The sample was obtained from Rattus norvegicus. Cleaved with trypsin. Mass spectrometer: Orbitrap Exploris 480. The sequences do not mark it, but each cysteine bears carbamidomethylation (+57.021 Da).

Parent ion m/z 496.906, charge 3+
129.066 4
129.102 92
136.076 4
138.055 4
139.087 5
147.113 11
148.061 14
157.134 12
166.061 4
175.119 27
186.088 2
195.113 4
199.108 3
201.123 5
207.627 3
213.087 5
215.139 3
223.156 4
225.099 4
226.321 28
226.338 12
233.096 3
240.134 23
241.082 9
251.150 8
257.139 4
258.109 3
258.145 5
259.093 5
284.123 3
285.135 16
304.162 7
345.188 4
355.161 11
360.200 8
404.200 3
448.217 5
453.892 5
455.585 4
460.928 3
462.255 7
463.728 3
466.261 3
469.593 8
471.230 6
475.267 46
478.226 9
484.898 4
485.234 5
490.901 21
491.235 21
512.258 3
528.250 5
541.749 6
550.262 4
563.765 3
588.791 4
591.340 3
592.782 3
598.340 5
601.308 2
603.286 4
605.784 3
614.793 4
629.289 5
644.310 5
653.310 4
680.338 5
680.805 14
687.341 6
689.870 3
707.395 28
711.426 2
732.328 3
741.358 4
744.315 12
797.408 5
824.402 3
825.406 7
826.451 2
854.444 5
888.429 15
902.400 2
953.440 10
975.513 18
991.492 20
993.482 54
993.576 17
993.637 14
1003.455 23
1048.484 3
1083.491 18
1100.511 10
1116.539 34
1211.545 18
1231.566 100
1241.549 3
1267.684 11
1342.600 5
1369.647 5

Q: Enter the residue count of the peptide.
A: Residue count: 12.

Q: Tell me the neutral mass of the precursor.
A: It is 1487.696 Da, since (m/z − 1.00728) × 3 gives that value.

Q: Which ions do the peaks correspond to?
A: [(175.119, "y1+"), (360.200, "y3+"), (603.286, "y5+"), (732.328, "y6+"), (888.429, "y7+"), (1003.455, "y8+"), (1116.539, "y9+"), (1231.566, "y10+"), (680.338, "y11++"), (453.892, "y11+++"), (258.145, "b2+"), (471.230, "y4-NH3+"), (550.262, "y9-NH3++"), (240.134, "b2-H2O+"), (355.161, "b3-H2O+"), (490.901, "parent-H2O+++"), (491.235, "parent-NH3+++")]

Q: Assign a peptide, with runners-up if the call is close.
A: EKDLDREDQGQR [99%]
Probably co-isolated: SRTPSASHEEQQE (3+, m/z 495.89): y1+ 148.061, b3+ 345.188, b7+ 687.341, b8+ 824.402, b9+ 953.440